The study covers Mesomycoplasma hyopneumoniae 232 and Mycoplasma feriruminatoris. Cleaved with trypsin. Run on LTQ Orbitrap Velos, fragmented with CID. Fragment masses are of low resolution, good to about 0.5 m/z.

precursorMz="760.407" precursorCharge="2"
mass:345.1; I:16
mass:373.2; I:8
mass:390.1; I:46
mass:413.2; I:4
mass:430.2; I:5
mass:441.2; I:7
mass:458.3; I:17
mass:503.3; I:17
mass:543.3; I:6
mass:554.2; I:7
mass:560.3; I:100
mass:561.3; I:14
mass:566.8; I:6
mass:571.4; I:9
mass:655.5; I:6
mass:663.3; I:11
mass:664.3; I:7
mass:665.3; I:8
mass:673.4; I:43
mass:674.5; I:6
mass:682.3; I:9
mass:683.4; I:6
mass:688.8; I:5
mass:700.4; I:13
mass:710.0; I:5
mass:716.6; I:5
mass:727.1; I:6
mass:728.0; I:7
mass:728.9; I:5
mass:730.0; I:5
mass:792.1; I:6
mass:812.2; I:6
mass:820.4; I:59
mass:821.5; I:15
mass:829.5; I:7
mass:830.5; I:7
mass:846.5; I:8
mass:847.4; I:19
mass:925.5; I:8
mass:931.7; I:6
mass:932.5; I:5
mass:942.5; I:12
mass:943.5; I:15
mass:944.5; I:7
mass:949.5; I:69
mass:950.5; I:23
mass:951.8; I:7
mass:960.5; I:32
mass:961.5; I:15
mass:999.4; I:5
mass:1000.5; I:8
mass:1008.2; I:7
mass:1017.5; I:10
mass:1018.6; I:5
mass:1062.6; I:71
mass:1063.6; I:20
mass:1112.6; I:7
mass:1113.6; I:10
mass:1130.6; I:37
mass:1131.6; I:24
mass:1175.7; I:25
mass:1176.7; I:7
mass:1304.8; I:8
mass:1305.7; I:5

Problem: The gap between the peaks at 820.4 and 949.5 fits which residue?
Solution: Delta = 129.1; match: glutamate (E) (residue mass 129.0).

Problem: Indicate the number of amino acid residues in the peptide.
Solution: It has 13 residues.

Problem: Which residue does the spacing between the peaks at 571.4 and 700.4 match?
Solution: Observed 129.0, residue mass 129.0, matched to glutamate (E).

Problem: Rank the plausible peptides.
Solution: TNEILEFLGINEK
Probability: 99%

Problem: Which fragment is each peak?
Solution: 345.1 b3, 373.2 y3-NH3, 390.1 y3, 430.2 a4, 441.2 b4-NH3, 458.3 b4, 503.3 y4, 554.2 b5-NH3, 560.3 y5, 561.3 y5 isotope, 571.4 b5, 655.5 y6-H2O, 673.4 y6, 674.5 y6 isotope, 682.3 b6-H2O, 700.4 b6, 710.0 y12^2, 820.4 y7, 821.5 y7 isotope, 829.5 b7-H2O, 830.5 b7-NH3, 847.4 b7, 942.5 b8-H2O, 943.5 b8-NH3, 944.5 b8-NH3 isotope, 949.5 y8, 950.5 y8 isotope, 960.5 b8, 961.5 b8 isotope, 999.4 b9-H2O, 1000.5 b9-NH3, 1017.5 b9, 1018.6 b9 isotope, 1062.6 y9, 1063.6 y9 isotope, 1112.6 b10-H2O, 1113.6 b10-NH3, 1130.6 b10, 1131.6 b10 isotope, 1175.7 y10, 1176.7 y10 isotope, 1304.8 y11, 1305.7 y11 isotope

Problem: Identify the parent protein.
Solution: Methionine--tRNA ligase (metG, Q600P5, Mesomycoplasma hyopneumoniae), residues 480 to 492.